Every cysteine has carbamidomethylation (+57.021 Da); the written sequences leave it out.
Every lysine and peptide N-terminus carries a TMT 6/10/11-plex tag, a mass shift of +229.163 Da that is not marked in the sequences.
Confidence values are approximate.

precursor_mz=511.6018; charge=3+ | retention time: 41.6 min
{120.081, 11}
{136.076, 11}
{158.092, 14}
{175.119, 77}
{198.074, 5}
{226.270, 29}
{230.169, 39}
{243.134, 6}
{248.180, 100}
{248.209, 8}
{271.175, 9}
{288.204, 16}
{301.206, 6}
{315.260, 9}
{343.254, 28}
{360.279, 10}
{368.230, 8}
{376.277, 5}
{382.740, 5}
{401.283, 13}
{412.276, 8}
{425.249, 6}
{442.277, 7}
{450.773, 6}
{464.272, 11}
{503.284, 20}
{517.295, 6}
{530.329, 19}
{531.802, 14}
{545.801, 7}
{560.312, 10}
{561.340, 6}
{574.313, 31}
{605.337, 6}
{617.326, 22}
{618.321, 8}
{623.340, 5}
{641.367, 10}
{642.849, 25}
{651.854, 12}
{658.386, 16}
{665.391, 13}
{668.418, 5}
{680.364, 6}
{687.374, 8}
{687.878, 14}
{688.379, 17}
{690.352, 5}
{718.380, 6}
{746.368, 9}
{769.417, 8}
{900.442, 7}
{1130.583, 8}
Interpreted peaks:
mz,ion
175.119,y1 +R
288.204,y2 +L
401.283,y3 +L
530.329,y4 +E
658.386,y5 +Q
343.254,b1 +L
503.284,b2 +C
617.326,b3 +N
746.368,b4 +E
158.092,y1-NH3
271.175,y2-NH3
769.417,y6-H2O
315.260,a1
230.169,tag ion
Suggested sequence: LCNEEQELLR (confident)
Monoisotopic mass: 1531.7867 Da | Bonds covered: 9 of 9 | Protein: Cell division cycle protein 16 homolog (CDC16, Q13042) | Species: Homo sapiens | Precursor neutral mass: 1531.784 Da

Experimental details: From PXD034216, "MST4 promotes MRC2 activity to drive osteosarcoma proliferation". The sample was obtained from Homo sapiens. Sample conditions: strain: SaOS-2; material: osteosarcoma cells; tmt mix: MST4 overexpression and empty vector control, three replicates each. The enzyme used for digestion was trypsin. Instrument: Orbitrap Fusion (fragmentation by HCD).